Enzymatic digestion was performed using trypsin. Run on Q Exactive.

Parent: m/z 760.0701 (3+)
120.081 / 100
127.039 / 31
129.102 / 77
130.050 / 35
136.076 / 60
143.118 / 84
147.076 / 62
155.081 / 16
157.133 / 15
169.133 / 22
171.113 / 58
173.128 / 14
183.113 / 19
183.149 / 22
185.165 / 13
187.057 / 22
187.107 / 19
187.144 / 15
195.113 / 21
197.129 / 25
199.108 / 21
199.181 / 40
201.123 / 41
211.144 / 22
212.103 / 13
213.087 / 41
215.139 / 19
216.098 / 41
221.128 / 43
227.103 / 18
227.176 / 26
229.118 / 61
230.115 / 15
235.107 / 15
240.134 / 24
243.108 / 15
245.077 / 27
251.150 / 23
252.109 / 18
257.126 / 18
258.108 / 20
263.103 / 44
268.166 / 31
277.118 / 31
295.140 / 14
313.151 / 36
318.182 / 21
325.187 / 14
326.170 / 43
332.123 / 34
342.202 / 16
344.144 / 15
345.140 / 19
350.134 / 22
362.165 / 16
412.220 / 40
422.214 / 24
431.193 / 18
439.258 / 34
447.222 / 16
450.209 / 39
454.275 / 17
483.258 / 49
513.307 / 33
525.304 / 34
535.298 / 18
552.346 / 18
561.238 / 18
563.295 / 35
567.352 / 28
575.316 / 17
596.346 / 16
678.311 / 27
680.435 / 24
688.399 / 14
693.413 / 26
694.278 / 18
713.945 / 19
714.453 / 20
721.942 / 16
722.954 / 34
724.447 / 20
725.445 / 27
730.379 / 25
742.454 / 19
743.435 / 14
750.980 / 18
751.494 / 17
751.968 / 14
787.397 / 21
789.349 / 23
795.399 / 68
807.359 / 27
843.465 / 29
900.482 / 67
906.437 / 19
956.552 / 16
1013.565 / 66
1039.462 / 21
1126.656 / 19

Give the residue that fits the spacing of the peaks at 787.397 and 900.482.
A residue mass of 113.084, that of leucine or isoleucine (L/I), matches the observed gap of 113.085.

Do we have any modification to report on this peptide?
Modifications to report: none.

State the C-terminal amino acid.
The residue is valine (V).

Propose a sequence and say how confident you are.
1. AVFEKPDILLLDEPTNHLDV | 0.99

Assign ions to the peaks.
483.258 is y4, 795.399 is y7, 1039.462 is y9, 171.113 is b2, 318.182 is b3, 447.222 is b4, 575.316 is b5, 787.397 is b7, 900.482 is b8, 1013.565 is b9, 1126.656 is b10, 906.437 is y8-H2O, 143.118 is a2, 295.140 is internal PTN-H2O, 313.151 is internal PTN, 326.170 is internal PDI, 342.202 is internal DIL, 439.258 is internal PDIL, 450.209 is internal PTNH, 563.295 is internal PTNHL, 120.081 is Imm-F

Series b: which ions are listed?
b2, b3, b4, b5, b7, b8, b9 and b10.

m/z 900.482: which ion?
m/z 900.482 is assigned as b8, that is, the first 8 residues (AVFEKPDI), charge 1+.

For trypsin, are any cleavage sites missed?
Missed sites: 0.